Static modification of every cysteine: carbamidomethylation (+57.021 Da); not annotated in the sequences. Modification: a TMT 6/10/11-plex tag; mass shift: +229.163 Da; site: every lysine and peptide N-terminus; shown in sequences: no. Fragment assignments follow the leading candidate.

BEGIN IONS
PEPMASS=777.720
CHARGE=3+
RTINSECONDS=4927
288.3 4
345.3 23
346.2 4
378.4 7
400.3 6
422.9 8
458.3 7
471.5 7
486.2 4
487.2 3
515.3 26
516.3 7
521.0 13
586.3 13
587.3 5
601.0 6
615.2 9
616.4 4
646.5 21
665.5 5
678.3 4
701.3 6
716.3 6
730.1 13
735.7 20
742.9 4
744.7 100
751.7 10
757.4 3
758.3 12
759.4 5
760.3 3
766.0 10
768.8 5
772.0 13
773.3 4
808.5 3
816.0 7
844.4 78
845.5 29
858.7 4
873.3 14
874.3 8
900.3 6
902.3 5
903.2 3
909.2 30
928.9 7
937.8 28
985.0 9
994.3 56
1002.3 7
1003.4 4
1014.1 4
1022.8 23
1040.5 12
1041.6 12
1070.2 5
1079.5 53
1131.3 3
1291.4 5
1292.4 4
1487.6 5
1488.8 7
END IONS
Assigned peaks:
y3: 345.3
b2: 400.3
y4: 458.3
y5: 515.3
y5 iso1: 516.3
b9^2+: 521.0
y6: 586.3
b10^2+: 601.0
b4: 615.2
b4 iso1: 616.4
y12^2+: 646.5
y7: 701.3
b5: 716.3
b12^2+: 730.1
y14-17^2+ or y14-18^2+: 735.7
y14^2+: 744.7
y8: 758.3
y8 iso1: 759.4
precursor-18^3+: 772.0
b6: 773.3
y16^2+: 808.5
b14^2+: 816.0
b7: 844.4
b7 iso1: 845.5
y17^2+: 858.7
y9: 873.3
y9 iso1: 874.3
b16^2+: 909.2
b17^2+: 937.8
b18-18^2+: 985.0
b18^2+: 994.3
y10: 1002.3
y10 iso1: 1003.4
y20^2+ or b19^2+: 1022.8
b9: 1040.5
b20^2+: 1079.5
y11: 1131.3
y12: 1291.4
y12 iso1: 1292.4
y14: 1487.6
Top candidate: GISQTGAPVCEEDGDAGLGIR, probability 0.99
Modified residues: only the fixed ones
Elemental formula: C93[13C]4H160N27[15N]O36S
Theoretical neutral mass: 2330.1375 Da
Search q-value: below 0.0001
Neutral mass: 2330.138 Da
Order not shown by the fragments: G1-I2, S3-Q4, P8-V9, G19-I20

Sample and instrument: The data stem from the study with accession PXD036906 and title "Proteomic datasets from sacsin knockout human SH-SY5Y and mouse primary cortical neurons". Sample origin: Mus musculus. Lysates acetone precipitated, reduced, alkylated, trypsin digested, TMT labelled and mixed, high pH reversed-phase fractionated into 24 concatenated fractions; nanoLC C18 on Orbitrap Fusion Lumos in SPS-MS3 mode. Protein cleavage by trypsin. Fragmentation technique: CID. Fragments were measured at unit resolution, so match them within 0.5 m/z.